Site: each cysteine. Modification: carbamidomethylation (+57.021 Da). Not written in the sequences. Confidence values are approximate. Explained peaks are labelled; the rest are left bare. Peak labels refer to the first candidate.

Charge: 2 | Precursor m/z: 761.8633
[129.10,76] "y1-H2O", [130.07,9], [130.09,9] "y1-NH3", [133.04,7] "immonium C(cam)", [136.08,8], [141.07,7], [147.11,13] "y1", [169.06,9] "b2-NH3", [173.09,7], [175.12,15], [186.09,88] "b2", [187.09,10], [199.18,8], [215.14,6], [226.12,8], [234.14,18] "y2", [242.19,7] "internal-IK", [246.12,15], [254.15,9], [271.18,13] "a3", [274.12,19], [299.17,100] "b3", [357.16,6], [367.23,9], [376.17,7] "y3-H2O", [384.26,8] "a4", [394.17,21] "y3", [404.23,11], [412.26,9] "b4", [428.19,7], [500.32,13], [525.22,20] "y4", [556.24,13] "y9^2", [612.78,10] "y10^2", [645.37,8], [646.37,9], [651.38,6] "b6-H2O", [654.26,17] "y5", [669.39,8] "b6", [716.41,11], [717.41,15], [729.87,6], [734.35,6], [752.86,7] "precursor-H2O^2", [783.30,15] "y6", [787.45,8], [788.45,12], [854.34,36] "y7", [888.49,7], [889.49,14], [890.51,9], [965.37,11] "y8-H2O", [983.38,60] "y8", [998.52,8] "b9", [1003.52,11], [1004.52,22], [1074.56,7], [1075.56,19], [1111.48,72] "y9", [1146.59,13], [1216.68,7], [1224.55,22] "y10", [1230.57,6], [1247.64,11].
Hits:
  ANLIKEAEEMCSK 99%
PTMs: only the fixed ones; Chemical formula: C62H107N17O23S2; Explained intensity: 65%; Protein: N-alpha-acetyltransferase 15, NatA auxiliary subunit (NAA15, Q9BXJ9); Protein positions: 455-467; Neutral mass: 1521.712 Da

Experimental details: Species sampled: Homo sapiens. The sample: material: cell line; strain: PEO1. Proteins were cut into peptides with trypsin. Precursor fragmentation: HCD.